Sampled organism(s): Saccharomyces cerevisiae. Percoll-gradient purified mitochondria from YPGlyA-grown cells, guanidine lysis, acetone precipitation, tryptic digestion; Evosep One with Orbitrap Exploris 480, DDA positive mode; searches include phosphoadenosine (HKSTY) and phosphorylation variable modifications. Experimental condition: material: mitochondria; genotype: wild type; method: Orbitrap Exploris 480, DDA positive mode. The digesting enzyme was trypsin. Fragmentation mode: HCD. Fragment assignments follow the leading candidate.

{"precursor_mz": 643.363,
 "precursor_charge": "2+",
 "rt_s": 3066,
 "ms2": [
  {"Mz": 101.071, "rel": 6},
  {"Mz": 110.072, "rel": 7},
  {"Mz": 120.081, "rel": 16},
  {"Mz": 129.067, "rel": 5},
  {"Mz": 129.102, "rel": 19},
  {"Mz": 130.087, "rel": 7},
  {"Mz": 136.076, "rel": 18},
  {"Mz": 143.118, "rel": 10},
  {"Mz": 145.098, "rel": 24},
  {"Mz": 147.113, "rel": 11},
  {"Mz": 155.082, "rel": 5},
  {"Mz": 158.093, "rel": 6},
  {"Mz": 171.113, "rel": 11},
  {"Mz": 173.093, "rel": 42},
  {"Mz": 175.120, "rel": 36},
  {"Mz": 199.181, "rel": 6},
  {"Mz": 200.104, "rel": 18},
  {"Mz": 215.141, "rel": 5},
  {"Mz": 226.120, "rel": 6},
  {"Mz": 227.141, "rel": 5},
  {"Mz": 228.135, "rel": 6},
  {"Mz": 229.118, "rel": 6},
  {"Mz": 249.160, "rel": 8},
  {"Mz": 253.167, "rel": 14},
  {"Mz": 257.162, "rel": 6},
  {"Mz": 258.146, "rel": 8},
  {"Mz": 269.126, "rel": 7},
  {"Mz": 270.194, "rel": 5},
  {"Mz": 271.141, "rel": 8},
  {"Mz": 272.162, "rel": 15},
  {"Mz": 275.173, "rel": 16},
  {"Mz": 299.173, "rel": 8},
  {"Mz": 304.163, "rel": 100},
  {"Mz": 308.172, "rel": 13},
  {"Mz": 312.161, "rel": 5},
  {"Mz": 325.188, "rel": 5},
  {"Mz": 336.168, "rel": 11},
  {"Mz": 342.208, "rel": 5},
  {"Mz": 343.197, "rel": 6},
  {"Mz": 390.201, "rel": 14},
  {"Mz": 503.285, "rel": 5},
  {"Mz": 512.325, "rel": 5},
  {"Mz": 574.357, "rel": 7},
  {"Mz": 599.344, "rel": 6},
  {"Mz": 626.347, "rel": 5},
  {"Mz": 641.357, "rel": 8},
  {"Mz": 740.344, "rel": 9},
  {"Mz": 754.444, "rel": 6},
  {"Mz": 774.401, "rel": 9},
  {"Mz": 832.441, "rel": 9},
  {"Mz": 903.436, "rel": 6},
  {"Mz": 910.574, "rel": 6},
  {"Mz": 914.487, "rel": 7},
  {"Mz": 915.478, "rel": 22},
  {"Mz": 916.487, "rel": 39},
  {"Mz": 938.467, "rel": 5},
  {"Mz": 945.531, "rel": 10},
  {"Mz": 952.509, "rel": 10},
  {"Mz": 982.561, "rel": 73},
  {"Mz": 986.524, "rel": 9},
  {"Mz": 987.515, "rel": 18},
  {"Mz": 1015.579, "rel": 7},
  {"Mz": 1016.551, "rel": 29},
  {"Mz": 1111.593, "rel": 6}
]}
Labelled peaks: y1-NH3 158.093, y1 175.120, b2-NH3 253.167, b2 270.194, y2 304.163, b4 512.325, b5 641.357, b6 754.444, y6 774.401, y7 903.436, b8 982.561, b9 1111.593
Best match: LRLEELIDER (0.99)
Elemental formula: C55H96N16O19 | Calculated mass: 1284.7038 Da | Explained intensity: 33% | Backbone bonds with an ion: 7 of 9 | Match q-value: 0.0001 | Organism: Saccharomyces cerevisiae